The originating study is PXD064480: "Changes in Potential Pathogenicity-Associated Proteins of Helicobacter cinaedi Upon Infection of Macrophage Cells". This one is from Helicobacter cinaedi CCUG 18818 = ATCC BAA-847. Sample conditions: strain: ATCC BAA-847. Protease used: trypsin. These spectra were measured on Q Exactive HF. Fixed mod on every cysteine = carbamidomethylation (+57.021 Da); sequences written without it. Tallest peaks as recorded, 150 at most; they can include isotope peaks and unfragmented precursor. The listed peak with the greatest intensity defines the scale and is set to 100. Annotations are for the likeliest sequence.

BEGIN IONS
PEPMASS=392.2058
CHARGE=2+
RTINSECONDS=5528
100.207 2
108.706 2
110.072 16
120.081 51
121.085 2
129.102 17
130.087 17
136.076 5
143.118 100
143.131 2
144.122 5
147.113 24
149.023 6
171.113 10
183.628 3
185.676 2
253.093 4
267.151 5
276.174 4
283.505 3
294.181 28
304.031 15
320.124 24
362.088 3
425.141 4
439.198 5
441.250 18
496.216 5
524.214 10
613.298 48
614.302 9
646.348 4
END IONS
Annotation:
y1 147.11
y2 294.18
y3 441.25
y5 613.30
b2 171.11
y1-H2O 129.10
y1-NH3 130.09
a2 143.12
internal GDF 320.12
imm(F) 120.08
imm(F) 13C 121.09
a2 13C 144.12
y5 13C 614.30
Shortlist:
#1 GLGDFFK	0.98
Molecular formula: C38H54N8O10
Calculated mass: 782.3963 Da
Error: +1.0 ppm
Explained intensity: 78%
Cleavages seen: 4 of 6
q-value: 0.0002
From protein: Acetyl-coenzyme A carboxylase carboxyl transferase subunit beta (accD, A0AAI8MPN7)
Location: 2-8
Protein's organism: Helicobacter cinaedi
Neutral mass: 782.397 Da
Stretches of unproven order: G1-L2, G3-D4